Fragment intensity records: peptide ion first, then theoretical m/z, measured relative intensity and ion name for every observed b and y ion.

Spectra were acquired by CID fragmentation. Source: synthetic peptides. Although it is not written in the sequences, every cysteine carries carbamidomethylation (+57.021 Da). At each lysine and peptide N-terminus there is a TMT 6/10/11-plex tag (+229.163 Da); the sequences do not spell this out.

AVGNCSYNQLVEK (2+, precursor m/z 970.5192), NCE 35
301.207 27 b1
376.276 100 y1
400.276 53 b2
457.297 31 b3
505.318 95 y2
561.821 3 y7(2+)
571.340 31 b4
604.387 72 y3
605.337 10 y8(2+)
685.353 6 y9(2+)
717.471 58 y4
731.371 50 b5
742.374 10 y10(2+)
770.885 3 y11(2+)
818.403 45 b6
820.419 12 y12(2+)
845.529 28 y5
959.572 37 y6
981.466 24 b7
1095.509 33 b8
1122.636 40 y7
1209.668 71 y8
1223.568 62 b9
1336.652 63 b10
1369.698 34 y9
1435.720 71 b11
1483.741 20 y10
1540.763 73 y11
1564.763 59 b12
1639.831 28 y12

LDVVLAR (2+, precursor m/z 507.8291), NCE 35
175.119 23 y1
246.156 4 y2
343.254 12 b1
359.240 2 y3
458.309 88 y4
557.350 100 b3
656.418 47 b4
672.404 23 y6
769.502 46 b5
840.539 39 b6

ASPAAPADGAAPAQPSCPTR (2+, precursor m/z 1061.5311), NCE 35
301.207 2 b1
373.219 1 y3
388.239 11 b2
533.250 1 y4
556.329 20 b4
627.366 30 b5
699.825 3 y14(2+)
717.335 25 y6
748.352 1 y15(2+)
795.456 3 b7
845.393 4 y7
867.915 2 y18(2+)
910.483 72 b8
911.431 22 y19(2+)
916.431 1 y8
967.505 3 b9
1013.483 36 y9
1038.542 9 b10
1084.520 10 y10
1109.579 17 b11
1155.557 3 y11
1212.579 100 y12
1277.669 3 b13
1327.606 5 y13
1398.643 2 y14
1405.727 12 b14
1495.696 48 y15
1566.733 7 y16
1637.770 2 y17
1734.823 16 y18
1821.855 5 y19

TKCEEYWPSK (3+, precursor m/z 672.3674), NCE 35
280.684 3 y3(2+)
331.218 2 b1
344.742 1 b2(2+)
373.724 1 y4(2+)
376.276 13 y1
424.757 2 b3(2+)
463.308 10 y2
489.278 13 b4(2+)
553.799 62 b5(2+)
560.361 100 y3
635.331 87 b6(2+)
728.371 80 b7(2+)
746.440 17 y4
776.897 2 b8(2+)
820.413 2 b9(2+)
842.942 4 y9(2+)
909.503 9 y5
1038.546 3 y6
1106.592 3 b5
1269.655 6 b6
1455.734 3 b7

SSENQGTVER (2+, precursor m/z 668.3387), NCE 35
304.162 5 y2
317.202 16 b1
345.182 2 y6(2+)
402.204 1 y7(2+)
403.230 8 y3
404.234 13 b2
504.278 8 y4
533.277 68 b3
561.299 29 y5
647.320 50 b4
689.358 19 y6
775.378 43 b5
803.401 79 y7
832.400 28 b6
932.443 17 y8
933.448 60 b7
1019.475 40 y9
1032.516 50 b8
1161.558 100 b9

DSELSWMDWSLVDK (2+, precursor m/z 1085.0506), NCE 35
345.197 10 b1
376.276 74 y1
491.303 16 y2
546.300 8 y7(2+)
561.272 32 b3
590.371 11 y3
611.821 3 y8(2+)
674.356 25 b4
703.455 21 y4
748.376 8 y10(2+)
761.388 22 b5
790.487 40 y5
804.918 14 y11(2+)
869.440 32 y12(2+)
947.467 40 b6
976.567 100 y6
1091.593 5 y7
1193.535 75 b8
1222.634 21 y8
1379.614 16 b9
1408.713 15 y9
1466.646 22 b10
1495.745 23 y10
1579.730 11 b11
1608.829 4 y11
1678.798 4 b12
1737.872 1 y12
1793.825 37 b13
1824.904 7 y13

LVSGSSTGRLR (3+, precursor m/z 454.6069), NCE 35
175.119 25 y1
251.166 3 y4(2+)
288.203 9 y2
301.690 9 y5(2+)
343.254 20 b1
345.206 12 y6(2+)
388.722 7 y7(2+)
417.233 8 y8(2+)
442.323 100 b2
444.304 39 y3
460.749 8 y9(2+)
501.326 17 y4
510.283 37 y10(2+)
529.355 24 b3
537.809 65 b9(2+)
586.376 51 b4
594.351 39 b10(2+)
602.373 87 y5
673.408 36 b5
689.405 3 y6
760.440 9 b6
833.459 1 y8
861.488 1 b7
918.509 1 b8
920.491 3 y9

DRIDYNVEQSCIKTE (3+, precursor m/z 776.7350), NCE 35
249.108 2 y2
251.153 4 b2(2+)
307.695 1 b3(2+)
345.197 10 b1
365.208 68 b4(2+)
446.740 3 b5(2+)
501.298 2 b2
503.761 19 b6(2+)
547.789 1 y7(2+)
553.296 27 b7(2+)
606.366 52 y3
614.382 2 b3
617.817 100 b8(2+)
681.846 43 b9(2+)
718.866 14 y10(2+)
719.450 34 y4
725.362 18 b10(2+)
729.409 16 b4
805.378 21 b11(2+)
861.920 13 b12(2+)
879.481 31 y5
892.473 3 b5
966.513 49 y6
992.504 19 y14(2+)
1006.516 12 b6
1040.548 13 b13(2+)
1091.072 1 b14(2+)
1094.571 26 y7
1105.584 10 b7
1223.614 13 y8
1234.627 15 b8
1322.682 3 y9
1362.685 5 b9
1436.725 2 y10
1449.717 2 b10
1599.789 12 y11

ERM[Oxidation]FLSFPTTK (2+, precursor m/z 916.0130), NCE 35
359.213 7 b1
376.276 48 y1
455.266 2 y6(2+)
477.323 15 y2
505.271 4 b6(2+)
515.314 15 b2
578.371 9 y3
627.331 28 b8(2+)
662.349 9 b3
675.424 100 y4
677.855 7 b9(2+)
728.379 11 b10(2+)
736.910 59 y10(2+)
809.418 4 b4
822.492 37 y5
909.524 4 y6
922.502 7 b5
1009.534 7 b6
1022.608 15 y7
1156.602 41 b7
1169.677 17 y8
1253.655 9 b8
1316.712 7 y9
1354.703 4 b9
1455.750 11 b10
1472.813 7 y10

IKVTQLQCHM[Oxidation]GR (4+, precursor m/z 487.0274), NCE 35
350.760 12 b2(2+)
379.176 6 y3
400.294 19 b3(2+)
450.818 25 b4(2+)
514.847 100 b5(2+)
516.235 25 y4
523.237 12 y8(2+)
571.389 38 b6(2+)
571.990 31 b10(3+)
635.418 19 b7(2+)
676.265 25 y5
715.434 12 b8(2+)

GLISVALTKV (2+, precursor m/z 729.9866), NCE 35
287.192 15 b1
400.276 42 b2
475.344 20 y2
513.360 45 b3
576.392 34 y3
600.392 37 b4
671.447 100 b9(2+)
689.476 33 y4
699.460 39 b5
760.513 62 y5
770.497 44 b6
859.581 24 y6
883.581 30 b7
946.613 80 y7
984.629 16 b8
1059.698 39 y8
1172.782 8 y9